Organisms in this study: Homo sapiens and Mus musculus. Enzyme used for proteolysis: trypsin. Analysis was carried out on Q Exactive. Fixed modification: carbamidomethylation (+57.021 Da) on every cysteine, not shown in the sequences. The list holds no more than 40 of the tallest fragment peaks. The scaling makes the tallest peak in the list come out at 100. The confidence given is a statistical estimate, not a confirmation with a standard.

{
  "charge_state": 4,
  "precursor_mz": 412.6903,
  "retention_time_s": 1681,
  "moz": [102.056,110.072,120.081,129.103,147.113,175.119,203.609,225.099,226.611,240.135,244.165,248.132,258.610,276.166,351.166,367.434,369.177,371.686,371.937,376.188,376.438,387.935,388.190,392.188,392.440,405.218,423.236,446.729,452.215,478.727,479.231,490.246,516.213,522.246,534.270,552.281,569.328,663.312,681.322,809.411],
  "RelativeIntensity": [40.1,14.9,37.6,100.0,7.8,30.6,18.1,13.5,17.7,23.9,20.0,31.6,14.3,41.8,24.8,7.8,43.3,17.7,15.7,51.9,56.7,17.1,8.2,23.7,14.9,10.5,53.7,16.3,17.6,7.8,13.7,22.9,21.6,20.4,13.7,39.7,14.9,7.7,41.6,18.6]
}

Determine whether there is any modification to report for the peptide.
Yes. Modification list: oxidation on M4 and oxidation on M7.

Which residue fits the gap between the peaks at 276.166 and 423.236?
They sit 147.070 apart, and that matches phenylalanine (F) (residue mass 147.068).

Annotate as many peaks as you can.
y1+ at 175.119, y2+ at 276.166, y3+ at 423.236, y4+ at 552.281, y5+ at 681.322, y6+ at 809.411, y6++ at 405.218, y7++ at 478.727, y8++ at 522.246, y3-NH3++ at 203.609, y4-H2O+ at 534.270, y5-H2O+ at 663.312, y7-CH4SO++ at 446.729, y8-CH4SO++ at 490.246, b2-H2O+ at 240.135, b3-H2O+ at 369.177, b4-H2O+ at 516.213, b4-H2O++ at 258.610, a1+ at 102.056, imm. F at 120.081

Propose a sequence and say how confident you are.
EKEM(ox)ASM(ox)KEEFTR
Confidence: 99%
Could also be: nothing close

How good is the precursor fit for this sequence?
That is an error of +2.5 ppm, since the calculated m/z is 412.6893.

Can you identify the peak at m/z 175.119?
m/z 175.119 is labelled y1+, which refers to the last residue (R), charge 1+.

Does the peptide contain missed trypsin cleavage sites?
The sequence shows 2: after K2 and K8.

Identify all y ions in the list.
y1, y2, y3, y4, y5, y6, y7 and y8.